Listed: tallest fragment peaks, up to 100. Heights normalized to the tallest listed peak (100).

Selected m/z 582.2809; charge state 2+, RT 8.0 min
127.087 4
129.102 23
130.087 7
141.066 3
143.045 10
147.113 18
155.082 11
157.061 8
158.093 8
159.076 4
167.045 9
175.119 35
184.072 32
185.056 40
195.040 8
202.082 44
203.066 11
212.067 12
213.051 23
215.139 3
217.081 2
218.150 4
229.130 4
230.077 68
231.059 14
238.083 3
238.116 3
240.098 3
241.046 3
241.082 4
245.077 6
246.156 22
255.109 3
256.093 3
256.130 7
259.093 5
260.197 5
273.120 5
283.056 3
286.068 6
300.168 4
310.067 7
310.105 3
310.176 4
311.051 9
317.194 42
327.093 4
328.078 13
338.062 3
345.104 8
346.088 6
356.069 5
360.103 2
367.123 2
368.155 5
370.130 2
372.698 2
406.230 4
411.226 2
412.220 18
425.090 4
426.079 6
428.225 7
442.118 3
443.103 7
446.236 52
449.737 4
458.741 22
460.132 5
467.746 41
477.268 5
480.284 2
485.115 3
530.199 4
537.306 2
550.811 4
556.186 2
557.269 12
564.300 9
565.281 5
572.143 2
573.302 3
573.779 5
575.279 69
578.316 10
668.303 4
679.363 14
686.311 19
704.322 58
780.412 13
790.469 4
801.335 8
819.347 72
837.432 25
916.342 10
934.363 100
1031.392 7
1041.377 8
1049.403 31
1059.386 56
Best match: DNPGTTTASTAK
ID confidence: 0.99
Modified residues: none | Molecular formula: C46H78N14O21 | Calculated monoisotopic mass: 1162.5466 Da | Share of listed intensity explained: 26% | Cleavages seen: 9 of 11 | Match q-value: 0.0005 | Neutral mass: 1162.547 Da
Annotated peaks: b_2 = 230.077 | a_2 = 202.082 | y_10²⁺ = 467.746 | y_9 = 837.432 | b_2-NH3 = 213.051 | y_1-H2O = 129.102 | y_10-H2O²⁺ = 458.741 | y_1 = 147.113 | y_7 = 679.363 | y_8 = 780.412 | b_2-H2O = 212.067 | y_6 = 578.316 | y_1-NH3 = 130.087 | PGT internal = 256.130 | y_5 = 477.268 | y_4 = 406.230 | y_2 = 218.150 | b_3-NH3 = 310.105 | b_4-NH3 = 367.123
Another precursor seems to contribute: NDDDEEEAAR, charge 2, m/z 582.23; its peaks: y_1 = 175.119 | y_2 = 246.156 | y_3 = 317.194 | b_3 = 345.104 | y_4 = 446.236 | b_4 = 460.132 | y_5 = 575.279 | y_6 = 704.322 | y_7 = 819.347 | y_9 = 1049.403

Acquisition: Experimental condition: strain: H9c2. The proteins underwent trypsin digestion. How were the ions fragmented? By HCD.